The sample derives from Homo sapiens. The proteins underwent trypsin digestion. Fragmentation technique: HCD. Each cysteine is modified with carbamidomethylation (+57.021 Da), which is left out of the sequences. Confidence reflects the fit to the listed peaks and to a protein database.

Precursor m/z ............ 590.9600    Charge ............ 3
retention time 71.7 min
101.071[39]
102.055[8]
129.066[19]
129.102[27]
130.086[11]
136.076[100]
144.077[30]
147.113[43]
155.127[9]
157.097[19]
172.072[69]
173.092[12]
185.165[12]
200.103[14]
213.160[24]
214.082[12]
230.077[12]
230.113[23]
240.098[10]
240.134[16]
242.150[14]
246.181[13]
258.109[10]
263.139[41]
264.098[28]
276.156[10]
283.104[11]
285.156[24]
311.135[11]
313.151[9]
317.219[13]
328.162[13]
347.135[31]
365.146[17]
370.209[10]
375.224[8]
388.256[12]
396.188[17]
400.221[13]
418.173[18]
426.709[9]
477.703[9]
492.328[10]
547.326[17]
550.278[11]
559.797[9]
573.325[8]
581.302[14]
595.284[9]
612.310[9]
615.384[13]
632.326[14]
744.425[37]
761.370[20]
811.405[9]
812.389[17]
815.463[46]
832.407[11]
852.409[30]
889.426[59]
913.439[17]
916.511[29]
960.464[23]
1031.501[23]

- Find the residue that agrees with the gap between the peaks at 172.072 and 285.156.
  For a gap of 113.084, the match is leucine or isoleucine (L/I), with residue mass 113.084.

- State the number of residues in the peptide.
  Peptide length = 16 residues.

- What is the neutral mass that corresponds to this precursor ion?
  1769.858 Da = 3 × (m/z − 1.00728).

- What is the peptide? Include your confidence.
  (+43.01)-QLQQAQAAGAEQEVEK (firm)

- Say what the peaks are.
  101.071 is Imm-Q | 102.055 is Imm-E | 129.102 is y1-H2O | 130.086 is y1-NH3 | 144.077 is a1 | 147.113 is y1 | 172.072 is b1 | 200.103 is int. AAG | 240.098 is int. GAE-H2O | 258.109 is int. GAE | 276.156 is y2 | 285.156 is b2 | 328.162 is int. QQA | 370.209 is int. LQQ | 375.224 is y3 | 396.188 is b3-NH3 | 595.284 is b5-NH3 | 612.310 is b5 | 632.326 is y5 | 761.370 is y6 | 811.405 is b7 | 832.407 is y7 | 889.426 is y8 | 960.464 is y9 | 1031.501 is y10